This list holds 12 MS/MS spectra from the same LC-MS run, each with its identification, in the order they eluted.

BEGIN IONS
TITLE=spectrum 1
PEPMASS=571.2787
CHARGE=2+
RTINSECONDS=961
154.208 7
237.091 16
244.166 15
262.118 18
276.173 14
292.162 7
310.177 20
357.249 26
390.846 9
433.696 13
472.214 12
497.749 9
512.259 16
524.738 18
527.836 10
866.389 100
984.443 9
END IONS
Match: FKPYNSEEK (90%)
Assigned peaks: 433.696 (y_7++), 497.749 (y_8++), 276.173 (b_2), 866.389 (b_7)

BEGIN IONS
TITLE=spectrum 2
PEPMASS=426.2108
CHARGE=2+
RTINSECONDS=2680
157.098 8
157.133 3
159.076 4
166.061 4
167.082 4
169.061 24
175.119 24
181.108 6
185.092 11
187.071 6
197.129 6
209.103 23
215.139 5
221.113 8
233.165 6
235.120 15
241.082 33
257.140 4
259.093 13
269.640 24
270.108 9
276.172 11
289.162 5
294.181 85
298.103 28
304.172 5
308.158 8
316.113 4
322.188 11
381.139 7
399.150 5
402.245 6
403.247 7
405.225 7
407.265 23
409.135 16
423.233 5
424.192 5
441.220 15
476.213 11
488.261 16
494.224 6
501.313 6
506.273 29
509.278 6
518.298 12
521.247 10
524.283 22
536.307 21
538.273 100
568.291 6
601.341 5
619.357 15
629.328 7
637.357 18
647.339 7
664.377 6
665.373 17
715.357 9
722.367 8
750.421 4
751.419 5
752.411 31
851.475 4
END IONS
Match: EGEEIFK (99%)
Assigned peaks: 294.181 (y_2), 407.265 (y_3), 536.307 (y_4), 722.367 (y_6), 187.071 (b_2), 316.113 (b_3), 276.172 (y_2-H2O), 518.298 (y_4-H2O), 647.339 (y_5-H2O), 169.061 (b_2-H2O), 298.103 (b_3-H2O), 159.076 (a_2)
Probable co-eluting peptide: HAITTIVPHER (3+, m/z 425.24): 175.119 (y_1), 209.103 (b_2), 322.188 (b_3), 423.233 (b_4), 441.220 (y_3), 524.283 (b_5), 538.273 (y_4), 750.421 (y_6), 851.475 (y_7)

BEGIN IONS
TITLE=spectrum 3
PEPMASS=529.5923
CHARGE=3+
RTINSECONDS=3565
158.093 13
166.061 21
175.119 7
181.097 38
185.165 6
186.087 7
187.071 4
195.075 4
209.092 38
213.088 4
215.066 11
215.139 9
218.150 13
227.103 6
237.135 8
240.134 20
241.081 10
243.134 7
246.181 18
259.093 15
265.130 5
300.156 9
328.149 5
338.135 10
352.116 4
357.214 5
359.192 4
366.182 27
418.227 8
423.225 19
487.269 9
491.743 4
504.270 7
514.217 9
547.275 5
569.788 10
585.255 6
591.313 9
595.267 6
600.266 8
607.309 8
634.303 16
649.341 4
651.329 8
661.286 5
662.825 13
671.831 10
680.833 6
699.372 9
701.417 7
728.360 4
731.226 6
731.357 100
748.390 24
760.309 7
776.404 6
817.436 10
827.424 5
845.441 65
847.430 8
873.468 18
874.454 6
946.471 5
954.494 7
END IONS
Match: EPEEEKPPFEEVK (99%)
Assigned peaks: 246.181 (y_2), 504.270 (y_4), 651.329 (y_5), 748.390 (y_6), 845.441 (y_7), 423.225 (y_7++), 487.269 (y_8++), 680.833 (y_11++), 227.103 (b_2), 357.214 (y_3-H2O), 634.303 (y_5-NH3), 731.357 (y_6-NH3), 366.182 (y_6-NH3++), 827.424 (y_7-H2O), 607.309 (y_10-H2O++), 671.831 (y_11-H2O++), 209.092 (b_2-H2O), 338.135 (b_3-H2O), 328.149 (a_3), 241.081 (internal EE-H2O), 259.093 (internal EE), 600.266 (internal PPFEE)

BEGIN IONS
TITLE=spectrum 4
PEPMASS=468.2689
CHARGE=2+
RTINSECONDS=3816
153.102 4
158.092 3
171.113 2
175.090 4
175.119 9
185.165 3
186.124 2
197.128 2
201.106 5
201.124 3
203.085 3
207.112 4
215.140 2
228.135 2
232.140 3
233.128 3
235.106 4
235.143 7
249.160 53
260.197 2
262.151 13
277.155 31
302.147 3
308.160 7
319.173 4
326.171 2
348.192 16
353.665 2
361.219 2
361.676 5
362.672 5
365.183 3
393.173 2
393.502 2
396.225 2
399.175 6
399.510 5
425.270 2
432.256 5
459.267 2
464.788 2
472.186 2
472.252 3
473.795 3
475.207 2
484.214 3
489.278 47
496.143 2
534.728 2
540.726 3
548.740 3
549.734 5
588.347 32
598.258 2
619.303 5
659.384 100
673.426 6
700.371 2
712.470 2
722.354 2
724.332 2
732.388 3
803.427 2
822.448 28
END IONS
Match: IYAVGLSGR (99%)
Assigned peaks: 175.119 (y_1), 232.140 (y_2), 319.173 (y_3), 432.256 (y_4), 489.278 (y_5), 588.347 (y_6), 659.384 (y_7), 822.448 (y_8), 277.155 (b_2), 348.192 (b_3), 158.092 (y_1-NH3), 302.147 (y_3-NH3), 472.252 (y_5-NH3), 249.160 (a_2), 459.267 (prec-H2O++), 171.113 (internal AV), 201.124 (internal LS), 207.112 (internal YA-CO), 228.135 (internal AVG), 235.106 (internal YA)

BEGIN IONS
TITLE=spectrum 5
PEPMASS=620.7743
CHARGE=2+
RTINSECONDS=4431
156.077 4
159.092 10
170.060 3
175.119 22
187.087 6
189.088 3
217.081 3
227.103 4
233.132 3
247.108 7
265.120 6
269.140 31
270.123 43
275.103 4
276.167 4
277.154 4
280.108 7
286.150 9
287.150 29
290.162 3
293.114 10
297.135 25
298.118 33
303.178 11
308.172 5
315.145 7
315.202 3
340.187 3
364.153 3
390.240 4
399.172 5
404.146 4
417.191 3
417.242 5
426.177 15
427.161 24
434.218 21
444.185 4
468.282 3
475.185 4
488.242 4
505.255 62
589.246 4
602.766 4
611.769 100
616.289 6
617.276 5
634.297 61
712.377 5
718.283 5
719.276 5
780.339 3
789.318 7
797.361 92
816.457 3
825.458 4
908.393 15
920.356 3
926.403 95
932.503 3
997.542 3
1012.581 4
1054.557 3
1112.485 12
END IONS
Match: QWEYEAMQR (99%)
Assigned peaks: 175.119 (y_1), 303.178 (y_2), 434.218 (y_3), 505.255 (y_4), 634.297 (y_5), 797.361 (y_6), 926.403 (y_7), 1112.485 (y_8), 315.145 (b_2), 444.185 (b_3), 286.150 (y_2-NH3), 417.191 (y_3-NH3), 616.289 (y_5-H2O), 617.276 (y_5-NH3), 780.339 (y_6-NH3), 908.393 (y_7-H2O), 297.135 (b_2-H2O), 298.118 (b_2-NH3), 426.177 (b_3-H2O), 427.161 (b_3-NH3), 589.246 (b_4-H2O), 718.283 (b_5-H2O), 789.318 (b_6-H2O), 920.356 (b_7-H2O), 287.150 (a_2), 611.769 (prec-H2O++), 265.120 (internal EY-CO), 275.103 (internal EY-H2O), 293.114 (internal EY), 364.153 (internal YEA), 159.092 (immonium W)

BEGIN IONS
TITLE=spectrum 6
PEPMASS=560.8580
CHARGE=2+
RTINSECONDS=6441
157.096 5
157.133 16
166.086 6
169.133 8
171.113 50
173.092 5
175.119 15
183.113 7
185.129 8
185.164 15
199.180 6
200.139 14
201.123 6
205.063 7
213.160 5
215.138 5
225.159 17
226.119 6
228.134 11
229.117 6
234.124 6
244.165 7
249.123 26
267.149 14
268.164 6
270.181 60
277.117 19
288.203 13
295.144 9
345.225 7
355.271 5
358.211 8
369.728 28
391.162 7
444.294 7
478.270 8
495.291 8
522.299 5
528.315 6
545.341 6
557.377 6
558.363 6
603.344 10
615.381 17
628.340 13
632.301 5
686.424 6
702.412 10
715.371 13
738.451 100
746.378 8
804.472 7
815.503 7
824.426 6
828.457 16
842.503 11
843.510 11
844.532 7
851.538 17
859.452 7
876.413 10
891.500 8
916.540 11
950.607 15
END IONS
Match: AVVIPLGLNPK (99%)
Assigned peaks: 244.165 (y_2), 358.211 (y_3), 528.315 (y_5), 738.451 (y_7), 369.728 (y_7++), 851.538 (y_8), 950.607 (y_9), 171.113 (b_2), 270.181 (b_3), 268.164 (internal PLG), 495.291 (internal PLGLN)
Probable co-eluting peptide: FENIGAQLVK (2+, m/z 559.81): 277.117 (b_2), 391.162 (b_3), 558.363 (y_5), 615.381 (y_6), 632.301 (b_6)

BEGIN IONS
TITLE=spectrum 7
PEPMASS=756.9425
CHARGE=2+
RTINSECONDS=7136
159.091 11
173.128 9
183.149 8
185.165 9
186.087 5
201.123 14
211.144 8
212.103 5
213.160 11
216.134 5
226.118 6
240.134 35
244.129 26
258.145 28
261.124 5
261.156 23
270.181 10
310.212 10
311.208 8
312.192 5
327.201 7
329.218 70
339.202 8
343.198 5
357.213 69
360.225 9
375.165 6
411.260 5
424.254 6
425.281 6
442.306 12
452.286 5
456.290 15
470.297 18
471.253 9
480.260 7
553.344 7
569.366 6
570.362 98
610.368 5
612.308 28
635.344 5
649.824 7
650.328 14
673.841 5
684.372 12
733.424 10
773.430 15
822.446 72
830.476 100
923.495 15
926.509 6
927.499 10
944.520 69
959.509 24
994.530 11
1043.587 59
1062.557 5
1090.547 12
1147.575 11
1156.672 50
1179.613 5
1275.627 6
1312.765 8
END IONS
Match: LSGVIVNPYPLVNK (99%)
Assigned peaks: 261.156 (y_2), 360.225 (y_3), 570.362 (y_5), 733.424 (y_6), 830.476 (y_7), 944.520 (y_8), 1043.587 (y_9), 1156.672 (y_10), 1312.765 (y_12), 201.123 (b_2), 258.145 (b_3), 357.213 (b_4), 470.297 (b_5), 569.366 (b_6), 244.129 (y_2-NH3), 343.198 (y_3-NH3), 927.499 (y_8-NH3), 240.134 (b_3-H2O), 339.202 (b_4-H2O), 452.286 (b_5-H2O), 173.128 (a_2), 329.218 (a_4), 442.306 (a_5), 183.149 (internal PL-CO), 185.165 (internal VI-CO), 211.144 (internal PL), 212.103 (internal NP), 213.160 (internal VI), 261.124 (internal PY), 270.181 (internal GVI), 310.212 (internal PLV), 327.201 (internal IVN), 375.165 (internal NPY), 424.254 (internal IVNP), 684.372 (internal PYPLVN)

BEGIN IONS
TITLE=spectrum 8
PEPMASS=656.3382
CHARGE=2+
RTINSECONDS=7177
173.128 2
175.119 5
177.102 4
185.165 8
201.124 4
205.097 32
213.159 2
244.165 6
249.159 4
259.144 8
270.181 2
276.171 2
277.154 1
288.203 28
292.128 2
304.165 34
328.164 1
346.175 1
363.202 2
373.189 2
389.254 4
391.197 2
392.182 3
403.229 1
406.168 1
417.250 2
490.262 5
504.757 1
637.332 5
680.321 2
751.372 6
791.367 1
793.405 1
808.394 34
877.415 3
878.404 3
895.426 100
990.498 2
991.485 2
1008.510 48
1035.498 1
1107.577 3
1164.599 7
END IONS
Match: FGVISGNFSDLR (99%)
Assigned peaks: 175.119 (y_1), 288.203 (y_2), 403.229 (y_3), 490.262 (y_4), 637.332 (y_5), 751.372 (y_6), 808.394 (y_7), 895.426 (y_8), 1008.510 (y_9), 504.757 (y_9++), 1107.577 (y_10), 1164.599 (y_11), 205.097 (b_2), 304.165 (b_3), 417.250 (b_4), 791.367 (y_7-NH3), 877.415 (y_8-H2O), 878.404 (y_8-NH3), 990.498 (y_9-H2O), 991.485 (y_9-NH3), 177.102 (a_2), 276.171 (a_3), 389.254 (a_4), 173.128 (internal IS-CO), 185.165 (internal VI-CO), 201.124 (internal IS), 213.159 (internal VI), 270.181 (internal GVI)

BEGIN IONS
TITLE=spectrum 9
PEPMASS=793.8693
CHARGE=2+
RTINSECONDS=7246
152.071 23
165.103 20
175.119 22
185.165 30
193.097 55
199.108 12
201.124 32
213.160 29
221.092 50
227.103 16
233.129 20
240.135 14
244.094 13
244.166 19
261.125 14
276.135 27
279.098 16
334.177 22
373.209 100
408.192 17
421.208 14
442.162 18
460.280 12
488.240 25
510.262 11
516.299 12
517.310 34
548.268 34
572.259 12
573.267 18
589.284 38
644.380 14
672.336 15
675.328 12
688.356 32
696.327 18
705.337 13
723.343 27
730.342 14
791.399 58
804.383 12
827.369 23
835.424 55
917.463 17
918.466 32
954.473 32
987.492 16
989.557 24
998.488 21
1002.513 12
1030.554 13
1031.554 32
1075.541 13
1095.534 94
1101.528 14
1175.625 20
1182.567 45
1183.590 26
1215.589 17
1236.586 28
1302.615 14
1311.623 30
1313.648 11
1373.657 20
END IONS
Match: FQEELIMGESFEK (90%)
Assigned peaks: 510.262 (y_4), 696.327 (y_6), 827.369 (y_7), 1182.567 (y_10), 1311.623 (y_11), 276.135 (b_2)

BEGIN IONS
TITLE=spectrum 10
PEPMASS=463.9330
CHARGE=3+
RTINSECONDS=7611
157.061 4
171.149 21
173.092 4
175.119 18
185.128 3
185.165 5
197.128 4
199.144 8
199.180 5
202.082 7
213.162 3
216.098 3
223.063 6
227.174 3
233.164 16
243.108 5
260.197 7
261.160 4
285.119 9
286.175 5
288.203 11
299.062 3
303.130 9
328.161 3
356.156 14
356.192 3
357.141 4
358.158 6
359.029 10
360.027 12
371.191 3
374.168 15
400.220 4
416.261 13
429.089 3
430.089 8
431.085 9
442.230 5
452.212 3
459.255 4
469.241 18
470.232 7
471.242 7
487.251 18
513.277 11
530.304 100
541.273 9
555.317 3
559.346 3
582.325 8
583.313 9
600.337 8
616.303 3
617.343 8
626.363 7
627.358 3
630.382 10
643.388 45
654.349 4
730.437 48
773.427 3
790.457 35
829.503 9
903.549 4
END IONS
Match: SNTALIFINQIR (99%)
Assigned peaks: 175.119 (y_1), 288.203 (y_2), 416.261 (y_3), 530.304 (y_4), 643.388 (y_5), 790.457 (y_6), 903.549 (y_7), 202.082 (b_2), 303.130 (b_3), 374.168 (b_4), 487.251 (b_5), 600.337 (b_6), 513.277 (y_4-NH3), 626.363 (y_5-NH3), 773.427 (y_6-NH3), 285.119 (b_3-H2O), 356.156 (b_4-H2O), 357.141 (b_4-NH3), 469.241 (b_5-H2O), 582.325 (b_6-H2O), 583.313 (b_6-NH3), 459.255 (a_5), 173.092 (internal TA), 185.128 (internal AL), 199.180 (internal LI-CO), 216.098 (internal NT), 227.174 (internal LI), 233.164 (internal IF-CO), 243.108 (internal NQ), 261.160 (internal IF), 286.175 (internal TAL), 356.192 (internal INQ), 400.220 (internal NTAL)

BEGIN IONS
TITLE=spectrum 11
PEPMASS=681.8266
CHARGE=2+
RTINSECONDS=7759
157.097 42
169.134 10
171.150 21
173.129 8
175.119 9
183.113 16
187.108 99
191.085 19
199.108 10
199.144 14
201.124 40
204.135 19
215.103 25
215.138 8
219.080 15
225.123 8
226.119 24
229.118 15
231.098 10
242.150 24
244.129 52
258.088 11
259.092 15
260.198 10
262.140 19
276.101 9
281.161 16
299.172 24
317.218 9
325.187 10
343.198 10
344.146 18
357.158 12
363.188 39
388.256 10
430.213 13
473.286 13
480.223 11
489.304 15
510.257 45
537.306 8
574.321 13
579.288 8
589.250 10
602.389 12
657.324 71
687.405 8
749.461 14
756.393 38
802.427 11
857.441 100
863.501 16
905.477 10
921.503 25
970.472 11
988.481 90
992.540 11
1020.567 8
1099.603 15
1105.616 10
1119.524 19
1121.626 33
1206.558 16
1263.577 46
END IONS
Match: VGSMMTVFFTDK (99%)
Assigned peaks: 262.140 (y_2), 363.188 (y_3), 510.257 (y_4), 657.324 (y_5), 756.393 (y_6), 857.441 (y_7), 988.481 (y_8), 1119.524 (y_9), 1206.558 (y_10), 1263.577 (y_11), 157.097 (b_2), 244.129 (b_3), 970.472 (y_8-H2O), 226.119 (b_3-H2O), 357.158 (b_4-H2O), 589.250 (b_6-H2O), 173.129 (internal TV-CO), 183.113 (internal TV-H2O), 191.085 (internal SM-CO), 201.124 (internal TV), 219.080 (internal SM), 276.101 (internal GSM)
Probable co-eluting peptide: IQTVGDVINYLK (2+, m/z 681.88): 242.150 (b_2), 260.198 (y_2), 343.198 (b_3), 537.306 (y_4), 749.461 (y_6), 921.503 (y_8), 1020.567 (y_9), 1121.626 (y_10)

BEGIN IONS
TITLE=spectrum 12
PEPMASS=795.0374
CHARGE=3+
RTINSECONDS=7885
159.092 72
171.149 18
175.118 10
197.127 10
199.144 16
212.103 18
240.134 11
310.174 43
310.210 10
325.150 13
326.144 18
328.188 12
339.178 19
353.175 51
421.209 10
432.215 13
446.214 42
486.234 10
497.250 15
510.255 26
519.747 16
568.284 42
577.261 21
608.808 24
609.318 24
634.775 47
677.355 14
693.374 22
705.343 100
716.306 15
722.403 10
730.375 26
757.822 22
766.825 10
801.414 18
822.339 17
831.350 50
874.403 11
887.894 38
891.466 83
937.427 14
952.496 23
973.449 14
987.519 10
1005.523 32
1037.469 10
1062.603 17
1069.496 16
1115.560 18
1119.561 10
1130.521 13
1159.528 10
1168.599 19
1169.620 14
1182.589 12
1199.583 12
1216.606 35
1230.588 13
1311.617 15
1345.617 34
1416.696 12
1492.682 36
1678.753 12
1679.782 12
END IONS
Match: RNPEAHWFDDYTELVAEYK (99%)
Assigned peaks: 310.174 (y_2), 510.255 (y_4), 609.318 (y_5), 722.403 (y_6), 952.496 (y_8), 1115.560 (y_9), 1230.588 (y_10), 1345.617 (y_11), 1492.682 (y_12), 1678.753 (y_13), 497.250 (b_4), 568.284 (b_5), 705.343 (b_6), 353.175 (b_6++), 446.214 (b_7++), 519.747 (b_8++), 577.261 (b_9++), 634.775 (b_10++), 716.306 (b_11++), 766.825 (b_12++), 831.350 (b_13++), 887.894 (b_14++), 937.427 (b_15++), 1037.469 (b_17++), 421.209 (y_3-H2O), 874.403 (b_7-NH3), 757.822 (b_12-H2O++), 822.339 (b_13-H2O++), 212.103 (internal NP), 159.092 (immonium W)

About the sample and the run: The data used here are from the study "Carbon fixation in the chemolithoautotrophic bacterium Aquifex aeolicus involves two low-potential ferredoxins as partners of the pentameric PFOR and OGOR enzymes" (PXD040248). The material is from Aquifex aeolicus. Sample details: strain: VF5; material: cells; medium: SME mineral medium with thiosulfate under H2/CO2; time: late exponential phase; extract: total protein extract (5% SDS), S-Trap digestion. Protein digestion was performed with trypsin. Mass spectrometer: Q Exactive. Fragmentation method: HCD.